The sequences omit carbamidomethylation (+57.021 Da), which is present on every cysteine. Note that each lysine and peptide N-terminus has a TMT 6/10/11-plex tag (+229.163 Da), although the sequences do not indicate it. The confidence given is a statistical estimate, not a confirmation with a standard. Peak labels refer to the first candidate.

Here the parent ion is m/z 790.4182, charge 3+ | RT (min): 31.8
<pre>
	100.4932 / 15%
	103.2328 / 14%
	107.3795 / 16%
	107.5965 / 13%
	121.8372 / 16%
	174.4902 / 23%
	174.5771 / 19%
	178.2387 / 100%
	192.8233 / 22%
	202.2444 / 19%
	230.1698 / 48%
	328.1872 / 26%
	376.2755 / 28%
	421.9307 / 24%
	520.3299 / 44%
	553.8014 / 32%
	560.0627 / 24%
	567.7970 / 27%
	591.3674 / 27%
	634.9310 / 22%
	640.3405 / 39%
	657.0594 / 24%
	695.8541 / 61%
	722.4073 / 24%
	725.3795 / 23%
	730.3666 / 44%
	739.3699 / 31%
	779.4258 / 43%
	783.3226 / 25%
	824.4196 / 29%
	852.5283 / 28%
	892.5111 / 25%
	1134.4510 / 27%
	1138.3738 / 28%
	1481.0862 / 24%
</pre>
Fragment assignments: y1 376.2755; y3 520.3299; y4 591.3674; y5 722.4073; y6 779.4258; y7 892.5111; b5^2+ 567.7970; b7^2+ 695.8541; b8^2+ 739.3699; b10^2+ 824.4196; b8-H2O^2+ 730.3666; tag ion 230.1698
Best candidate: KEEECQQSLGMASGK
Assignment confidence: very high
Elemental formula: C90[13C]12H172N23[15N]3O33S2; Matched intensity: 42%; Bonds covered: 8 of 14; From protein: Nuclear mitotic apparatus protein 1 N-terminal hook domain-containing protein (NUMA1, A0ABI8A9V2); Position in protein: 1096-1110; Organism: Felis catus; Observed mass: 2368.233 Da

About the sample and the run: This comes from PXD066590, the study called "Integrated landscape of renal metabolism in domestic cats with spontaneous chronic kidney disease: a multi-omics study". Taxonomy: Felis catus. Sample conditions: material: kidney medulla. Proteolytic enzyme: trypsin. Acquisition instrument: Orbitrap Fusion Lumos.